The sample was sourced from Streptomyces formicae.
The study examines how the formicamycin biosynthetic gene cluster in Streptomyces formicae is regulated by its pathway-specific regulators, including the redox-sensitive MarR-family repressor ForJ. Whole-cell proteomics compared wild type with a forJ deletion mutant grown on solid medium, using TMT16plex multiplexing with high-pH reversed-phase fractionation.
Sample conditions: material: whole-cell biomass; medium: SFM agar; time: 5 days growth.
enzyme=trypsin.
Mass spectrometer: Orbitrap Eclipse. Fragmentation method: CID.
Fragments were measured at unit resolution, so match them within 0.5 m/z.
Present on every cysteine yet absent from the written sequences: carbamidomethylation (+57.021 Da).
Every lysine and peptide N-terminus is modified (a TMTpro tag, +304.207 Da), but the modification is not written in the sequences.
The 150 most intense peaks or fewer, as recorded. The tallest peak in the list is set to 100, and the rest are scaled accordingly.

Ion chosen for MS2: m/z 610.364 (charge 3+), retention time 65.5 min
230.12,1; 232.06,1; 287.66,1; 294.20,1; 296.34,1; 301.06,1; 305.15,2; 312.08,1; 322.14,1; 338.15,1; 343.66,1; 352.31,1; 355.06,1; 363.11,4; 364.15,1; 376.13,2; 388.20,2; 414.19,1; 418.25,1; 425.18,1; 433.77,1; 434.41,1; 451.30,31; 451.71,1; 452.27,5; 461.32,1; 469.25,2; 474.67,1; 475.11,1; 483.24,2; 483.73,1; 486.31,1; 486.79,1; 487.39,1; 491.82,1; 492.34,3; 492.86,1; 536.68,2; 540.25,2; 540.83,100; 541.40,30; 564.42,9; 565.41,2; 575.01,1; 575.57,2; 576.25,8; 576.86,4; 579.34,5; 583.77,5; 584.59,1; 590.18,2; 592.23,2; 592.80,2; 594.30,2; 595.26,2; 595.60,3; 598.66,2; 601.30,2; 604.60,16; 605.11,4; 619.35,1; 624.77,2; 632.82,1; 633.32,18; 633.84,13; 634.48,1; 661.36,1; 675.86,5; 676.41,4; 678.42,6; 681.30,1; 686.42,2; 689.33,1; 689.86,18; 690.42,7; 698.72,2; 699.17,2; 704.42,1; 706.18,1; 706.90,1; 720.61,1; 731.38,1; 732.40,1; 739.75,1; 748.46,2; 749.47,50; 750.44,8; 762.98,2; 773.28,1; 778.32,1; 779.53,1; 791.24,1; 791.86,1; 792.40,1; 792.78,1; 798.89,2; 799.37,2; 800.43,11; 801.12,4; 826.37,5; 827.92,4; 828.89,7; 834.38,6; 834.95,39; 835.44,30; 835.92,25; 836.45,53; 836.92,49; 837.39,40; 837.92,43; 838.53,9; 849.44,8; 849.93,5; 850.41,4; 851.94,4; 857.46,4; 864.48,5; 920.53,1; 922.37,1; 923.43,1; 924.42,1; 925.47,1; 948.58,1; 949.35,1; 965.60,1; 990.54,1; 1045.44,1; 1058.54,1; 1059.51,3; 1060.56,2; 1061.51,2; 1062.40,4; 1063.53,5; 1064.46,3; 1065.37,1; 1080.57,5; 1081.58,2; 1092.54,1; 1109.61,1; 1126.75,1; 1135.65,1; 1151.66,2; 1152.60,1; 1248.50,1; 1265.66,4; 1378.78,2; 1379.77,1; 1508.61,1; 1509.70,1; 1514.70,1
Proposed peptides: {"IREYVDANIK": 0.65, "IREYVDANLK": 0.30}
I/L variants: identical fragment masses.
Explained peaks (first sequence): y1 at 451.30; b6^2 at 540.83; y2 at 564.42; y2 iso1 at 565.41; b7^2 at 576.25; prec-18^3 at 604.60; b8^2 at 633.32; y3 at 678.42; b9^2 at 689.86; y4 at 749.47; y4 iso1 at 750.44; b4-17 at 849.44; y5 at 864.48; b6-17 at 1063.53; b6-17 iso1 at 1064.46; b6 at 1080.57; b6 iso1 at 1081.58; b8 at 1265.66; b9 at 1378.78; b9 iso1 at 1379.77